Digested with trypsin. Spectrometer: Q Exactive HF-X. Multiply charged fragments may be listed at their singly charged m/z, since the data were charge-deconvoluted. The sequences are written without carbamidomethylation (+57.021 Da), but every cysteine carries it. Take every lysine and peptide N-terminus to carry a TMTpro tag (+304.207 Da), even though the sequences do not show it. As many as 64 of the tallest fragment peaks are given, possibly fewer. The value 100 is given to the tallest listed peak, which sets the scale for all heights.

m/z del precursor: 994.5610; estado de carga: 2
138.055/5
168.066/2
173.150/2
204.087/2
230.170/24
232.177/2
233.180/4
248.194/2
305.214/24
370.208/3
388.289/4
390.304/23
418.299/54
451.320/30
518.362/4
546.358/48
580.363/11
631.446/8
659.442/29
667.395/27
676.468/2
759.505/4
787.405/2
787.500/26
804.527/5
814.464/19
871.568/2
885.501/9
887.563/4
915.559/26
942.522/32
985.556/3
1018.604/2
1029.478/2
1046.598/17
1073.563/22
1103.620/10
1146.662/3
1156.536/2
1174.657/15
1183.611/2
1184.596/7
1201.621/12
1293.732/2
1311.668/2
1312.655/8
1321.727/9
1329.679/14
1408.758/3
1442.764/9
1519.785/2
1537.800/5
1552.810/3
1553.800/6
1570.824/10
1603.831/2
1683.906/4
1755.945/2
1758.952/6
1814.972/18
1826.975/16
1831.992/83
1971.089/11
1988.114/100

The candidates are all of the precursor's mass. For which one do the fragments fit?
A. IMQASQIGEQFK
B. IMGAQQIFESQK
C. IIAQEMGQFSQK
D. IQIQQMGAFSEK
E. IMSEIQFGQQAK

Option: D; peptide: IQIQQMGAFSEK. Matched b and y fragment ions: 4 for A, 6 for B, 4 for C, 22 for D and 4 for E.

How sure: 0.99
Assigned peaks: 451.32 [y1]; 580.36 [y2]; 667.40 [y3]; 814.46 [y4]; 885.50 [y5]; 942.52 [y6]; 1073.56 [y7]; 1201.62 [y8]; 1329.68 [y9]; 1442.76 [y10]; 1570.82 [y11]; 418.30 [b1]; 546.36 [b2]; 659.44 [b3]; 787.50 [b4]; 915.56 [b5]; 1046.60 [b6]; 1103.62 [b7]; 1174.66 [b8]; 1321.73 [b9]; 1408.76 [b10]; 1537.80 [b11]; 1183.61 [y8-H2O]; 1184.60 [y8-NH3]; 1311.67 [y9-H2O]; 1312.66 [y9-NH3]; 1552.81 [y11-H2O]; 1553.80 [y11-NH3]; 1519.79 [b11-H2O]; 390.30 [a1]; 518.36 [a2]; 631.45 [a3]; 759.51 [a4]; 887.56 [a5]; 1018.60 [a6]; 1146.66 [a8]; 1293.73 [a9]; 985.56 [precursor-H2O(2+)]; 1988.11 [precursor]; 370.21 [QIQ internal]; 305.21 [cleaved tag]